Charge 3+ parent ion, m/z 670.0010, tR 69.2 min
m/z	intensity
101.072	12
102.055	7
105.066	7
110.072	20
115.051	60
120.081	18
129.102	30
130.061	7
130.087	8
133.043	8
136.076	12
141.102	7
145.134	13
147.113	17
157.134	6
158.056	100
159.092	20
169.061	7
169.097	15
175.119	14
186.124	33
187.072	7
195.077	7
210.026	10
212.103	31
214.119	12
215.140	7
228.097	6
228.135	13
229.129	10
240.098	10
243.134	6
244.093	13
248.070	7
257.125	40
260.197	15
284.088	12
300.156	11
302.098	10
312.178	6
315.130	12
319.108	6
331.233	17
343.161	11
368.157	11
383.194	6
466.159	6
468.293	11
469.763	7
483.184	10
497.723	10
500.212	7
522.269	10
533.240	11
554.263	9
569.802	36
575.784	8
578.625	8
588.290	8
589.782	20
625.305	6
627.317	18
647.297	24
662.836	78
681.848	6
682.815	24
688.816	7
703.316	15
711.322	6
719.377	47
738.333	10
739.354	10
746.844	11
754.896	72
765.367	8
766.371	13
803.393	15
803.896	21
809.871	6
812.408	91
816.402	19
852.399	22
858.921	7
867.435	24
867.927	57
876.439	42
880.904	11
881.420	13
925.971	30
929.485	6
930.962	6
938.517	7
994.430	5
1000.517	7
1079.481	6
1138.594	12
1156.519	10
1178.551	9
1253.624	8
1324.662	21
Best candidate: [Carbamyl]-NVQDAIADAEQRGEHALK
Confidence in the match: 0.70
Measured neutral mass: 2006.981 Da
Peak annotations: [(101.072, "immonium Q"), (102.055, "immonium E"), (110.072, "immonium H"), (129.102, "y1-H2O"), (130.061, "a1"), (130.087, "y1-NH3"), (147.113, "y1"), (158.056, "b1"), (187.072, "int. DA"), (228.135, "int. VQ"), (229.129, "a2"), (240.098, "b2-NH3"), (244.093, "int. QD"), (257.125, "b2"), (260.197, "y2"), (300.156, "int. DAI"), (315.130, "int. QDA"), (331.233, "y3"), (343.161, "int. VQD"), (368.157, "b3-NH3"), (468.293, "y4"), (469.763, "y8++"), (483.184, "b4-NH3"), (500.212, "b4"), (569.802, "y10++"), (627.317, "y11++"), (662.836, "y12++"), (719.377, "y13++"), (754.896, "y14++"), (803.896, "y15-NH3++"), (812.408, "y15++"), (867.435, "y16-H2O++"), (867.927, "y16-NH3++"), (876.439, "y16++"), (925.971, "y17++"), (938.517, "y8"), (1138.594, "y10"), (1253.624, "y11"), (1324.662, "y12")]

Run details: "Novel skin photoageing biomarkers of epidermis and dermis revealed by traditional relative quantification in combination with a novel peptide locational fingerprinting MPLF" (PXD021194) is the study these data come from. The analysed material came from Homo sapiens. Sample details: material: skin epidermis. enzyme=trypsin. Note that the data were acquired on Q Exactive with HCD fragmentation.